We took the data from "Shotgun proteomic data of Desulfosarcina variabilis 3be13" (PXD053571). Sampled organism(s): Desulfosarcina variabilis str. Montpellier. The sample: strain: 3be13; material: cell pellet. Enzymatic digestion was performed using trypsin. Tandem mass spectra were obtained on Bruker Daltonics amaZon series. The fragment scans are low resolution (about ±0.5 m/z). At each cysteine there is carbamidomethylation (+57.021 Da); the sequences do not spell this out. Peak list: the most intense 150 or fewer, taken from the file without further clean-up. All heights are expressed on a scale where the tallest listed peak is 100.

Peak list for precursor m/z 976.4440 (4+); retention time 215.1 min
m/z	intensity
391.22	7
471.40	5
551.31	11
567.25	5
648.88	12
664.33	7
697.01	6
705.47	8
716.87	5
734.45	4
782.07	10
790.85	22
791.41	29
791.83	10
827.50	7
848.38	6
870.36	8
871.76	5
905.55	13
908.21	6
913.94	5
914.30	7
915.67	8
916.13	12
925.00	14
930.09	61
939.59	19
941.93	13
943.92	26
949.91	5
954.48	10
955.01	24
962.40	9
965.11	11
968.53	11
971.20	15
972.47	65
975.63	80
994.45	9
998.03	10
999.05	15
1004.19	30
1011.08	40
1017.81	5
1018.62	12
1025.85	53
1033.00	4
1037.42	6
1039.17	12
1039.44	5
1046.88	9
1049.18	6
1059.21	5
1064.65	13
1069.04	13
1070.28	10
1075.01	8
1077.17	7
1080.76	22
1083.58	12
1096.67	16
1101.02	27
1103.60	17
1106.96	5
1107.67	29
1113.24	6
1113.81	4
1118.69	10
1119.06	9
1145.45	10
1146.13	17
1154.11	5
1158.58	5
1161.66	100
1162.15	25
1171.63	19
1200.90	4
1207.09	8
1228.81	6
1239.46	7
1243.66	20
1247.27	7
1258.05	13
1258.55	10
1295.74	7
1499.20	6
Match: MGPGQLQDSMIHDGLWDIVN(deam)DFHMGISNELCSER
Probability correct: 0.50
Other possibilities: MGPGQLQDSMIHDGLWDIVNDFHMGISNELCSER isolated at M+1 [0.15]; MGPGQLQDSMIHDGLWDIVNDFHMGISN(deam)ELCSER [0.15]; something else [0.20]
Fragment assignments, taking the likeliest candidate: y19²⁺ = 1161.66, y17²⁺ = 1011.08, y9 = 1107.67, y16²⁺ = 955.01, b29³⁺ = 1080.76, b33³⁺ = 1243.66, b31³⁺ = 1171.63, y18²⁺ = 1069.04, y15²⁺ = 905.55, y33³⁺ = 1258.05, y27³⁺ = 1064.65, y23³⁺ = 916.13, y4 = 551.31, b18²⁺ = 998.03, y8 = 994.45, y22³⁺ or b23³⁺ = 870.36, y21²⁺ = 1247.27, b8 = 827.50, y3 = 391.22, y5 = 664.33, b9 = 914.30, b6-NH3 = 567.25, y12²⁺ = 716.87, b11 = 1158.58, b14²⁺ = 734.45